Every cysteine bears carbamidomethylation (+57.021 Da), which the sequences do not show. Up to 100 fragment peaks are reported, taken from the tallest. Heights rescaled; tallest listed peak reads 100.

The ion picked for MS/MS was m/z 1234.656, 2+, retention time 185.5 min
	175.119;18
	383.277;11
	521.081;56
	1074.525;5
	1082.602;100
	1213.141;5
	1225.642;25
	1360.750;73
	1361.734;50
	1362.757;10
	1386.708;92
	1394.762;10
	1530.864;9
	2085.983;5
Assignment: LIRPGMSVIDLGAAPGGWSQVTSR
Confidence: 0.30
Other candidates: IIRPGMSVIDLGAAPGGWSQVTSR (confidence 0.30)
Neutral mass: 2467.297 Da
Ion assignments for the leading candidate:
ion	m/z
y1	175.12
b3	383.28
y10	1074.53
b10	1082.60
prec-H2O^2+	1225.64
y14	1386.71
b14	1394.76
b16-H2O	1530.86

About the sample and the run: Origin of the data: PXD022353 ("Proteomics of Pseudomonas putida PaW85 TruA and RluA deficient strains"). The sample was sourced from Pseudomonas putida KT2440. Recorded for this sample: strain: PaW85 (KT2440 isogenic); material: whole cells; genotype: wild type; medium: M9 glucose + casamino acids; time: mid-log phase. The sample was digested using trypsin. For these measurements the instrument was LTQ Orbitrap XL.